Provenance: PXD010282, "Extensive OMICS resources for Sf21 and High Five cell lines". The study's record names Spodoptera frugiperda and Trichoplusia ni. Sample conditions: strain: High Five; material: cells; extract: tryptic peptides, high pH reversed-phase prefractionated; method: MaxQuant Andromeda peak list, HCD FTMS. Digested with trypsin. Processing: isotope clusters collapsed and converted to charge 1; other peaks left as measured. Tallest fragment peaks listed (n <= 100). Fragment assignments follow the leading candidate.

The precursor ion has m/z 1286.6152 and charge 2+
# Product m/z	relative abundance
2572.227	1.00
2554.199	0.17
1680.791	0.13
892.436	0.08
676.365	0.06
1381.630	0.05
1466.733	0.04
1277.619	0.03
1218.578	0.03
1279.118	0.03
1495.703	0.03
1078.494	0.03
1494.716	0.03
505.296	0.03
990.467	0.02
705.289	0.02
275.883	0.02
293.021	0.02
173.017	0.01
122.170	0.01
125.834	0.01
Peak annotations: 505.296 y5, 676.365 y7, 892.436 y9, 990.467 b8, 1078.494 y11, 1218.578 b10, 1277.619 p-H2O 2+, 1381.630 b11, 1466.733 a12, 1494.716 b12, 1680.791 b14, 2572.227 p
Rank 1: RPYMLAEEVEYIADSEGNSGTLK, 0.90
Chemical formula: C111H174N28O40S; Theoretical neutral mass: 2571.2163 Da; Error: -0.2 ppm; Explained intensity: 82%; Backbone bonds with an ion: 7 of 22; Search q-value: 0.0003; Taxon: Trichoplusia ni; Precursor neutral mass: 2571.216 Da; Order not shown by the fragments: R1-E8, V9-E10, A13-D14, S15-E16, G17-N18, S19-K23